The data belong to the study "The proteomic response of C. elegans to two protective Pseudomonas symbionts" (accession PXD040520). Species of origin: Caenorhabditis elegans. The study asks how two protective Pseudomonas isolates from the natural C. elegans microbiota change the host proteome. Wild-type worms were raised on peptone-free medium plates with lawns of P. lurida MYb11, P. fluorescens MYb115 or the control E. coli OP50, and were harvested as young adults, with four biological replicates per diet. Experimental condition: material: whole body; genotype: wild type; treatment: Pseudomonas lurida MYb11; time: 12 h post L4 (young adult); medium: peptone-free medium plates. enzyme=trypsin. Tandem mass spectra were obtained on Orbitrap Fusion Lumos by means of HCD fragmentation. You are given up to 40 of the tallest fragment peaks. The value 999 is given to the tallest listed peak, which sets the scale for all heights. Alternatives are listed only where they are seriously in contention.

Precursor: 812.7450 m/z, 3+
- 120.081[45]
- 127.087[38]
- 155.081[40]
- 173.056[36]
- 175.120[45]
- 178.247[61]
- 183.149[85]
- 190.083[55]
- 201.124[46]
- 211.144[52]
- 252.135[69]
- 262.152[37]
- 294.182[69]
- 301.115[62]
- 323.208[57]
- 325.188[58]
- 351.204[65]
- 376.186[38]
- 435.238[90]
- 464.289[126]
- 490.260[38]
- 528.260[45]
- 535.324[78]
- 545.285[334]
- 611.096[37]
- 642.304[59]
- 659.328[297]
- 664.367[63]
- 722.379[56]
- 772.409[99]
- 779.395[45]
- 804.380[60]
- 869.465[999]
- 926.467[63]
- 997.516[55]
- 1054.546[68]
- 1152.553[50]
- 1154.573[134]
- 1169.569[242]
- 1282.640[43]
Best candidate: GPPVLAEDFLDIN(+0.98)GQPINPWSR, probability 0.90
Modifications: deamidation on N13
Formula: C111H166N28O34
Monoisotopic mass: 2435.2121 Da
Precursor error: +0.4 ppm
Explained intensity: 92%
Species: Caenorhabditis elegans
Precursor neutral mass: 2435.213 Da
Order not fixed by the main ion series: G1-P2, L10-D11, P19-W20
Assignments:
imm(F) 120.081
a2 127.087
b2 155.081
int(N(+0.98)G) 173.056
y1 175.120
int(PI-CO) 183.149
int(PI) 211.144
b3 252.135
y2 262.152
int(PPV) 294.182
int(N(+0.98)GQ) 301.115
a4 323.208
int(PIN) 325.188
b4 351.204
int(DFL) 376.186
y7^2 435.238
b5 464.289
y8-H2O^2 490.260
y4-NH3 528.260
b6 535.324
y4 545.285
y5-NH3 642.304
y5 659.328
b7 664.367
y6 772.409
b8 779.395
y7 869.465
b9 926.467
y8 997.516
y9 1054.546
y10-NH3 1152.553
b11 1154.573
y10 1169.569
y11 1282.640